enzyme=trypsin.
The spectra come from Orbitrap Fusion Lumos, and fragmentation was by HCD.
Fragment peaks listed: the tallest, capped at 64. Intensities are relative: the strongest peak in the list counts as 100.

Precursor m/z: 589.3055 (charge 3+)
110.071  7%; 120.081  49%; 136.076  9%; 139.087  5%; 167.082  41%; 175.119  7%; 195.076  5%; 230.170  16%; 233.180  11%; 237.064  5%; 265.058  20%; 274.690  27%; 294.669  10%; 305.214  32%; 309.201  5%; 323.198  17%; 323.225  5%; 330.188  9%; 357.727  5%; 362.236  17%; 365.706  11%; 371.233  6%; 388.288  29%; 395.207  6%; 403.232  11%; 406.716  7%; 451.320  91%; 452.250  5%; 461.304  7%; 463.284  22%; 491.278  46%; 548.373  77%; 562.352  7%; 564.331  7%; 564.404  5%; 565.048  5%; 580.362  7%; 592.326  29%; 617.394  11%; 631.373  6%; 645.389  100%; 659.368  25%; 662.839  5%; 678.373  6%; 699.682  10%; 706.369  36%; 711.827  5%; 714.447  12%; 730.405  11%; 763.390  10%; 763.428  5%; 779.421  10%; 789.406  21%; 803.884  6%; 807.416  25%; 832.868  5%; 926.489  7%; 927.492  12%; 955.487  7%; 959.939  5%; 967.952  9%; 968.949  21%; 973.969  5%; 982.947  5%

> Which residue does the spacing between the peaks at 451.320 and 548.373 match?
The gap amounts to 97.053; the matching residue is proline (P) at residue mass 97.053.

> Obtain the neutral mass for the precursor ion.
The calculation (m/z − 1.00728) × 3 returns 1764.895 Da.

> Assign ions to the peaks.
  451.320 y1
  548.373 y2
  274.690 y2(2+)
  406.716 y4(2+)
  362.236 b1
  463.284 b2
  592.326 b3
  706.369 b4
  807.416 b5
  617.394 y3-98
  309.201 y3-98(2+)
  714.447 y4-98
  357.727 y4-98(2+)
  789.406 b5-18
  564.331 a3
  678.373 a4
  779.421 a5
  237.064 int PS[+79.9663]-28
  265.058 int PS[+79.9663]
  120.081 imm(F)
  305.214 intact tag

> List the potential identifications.
1. [+304.2071]-GTENTFPS[+79.9663]PK[+304.2071], 0.99

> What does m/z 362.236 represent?
m/z 362.236 is due to b1, that is, the first residue (G), charge 1+.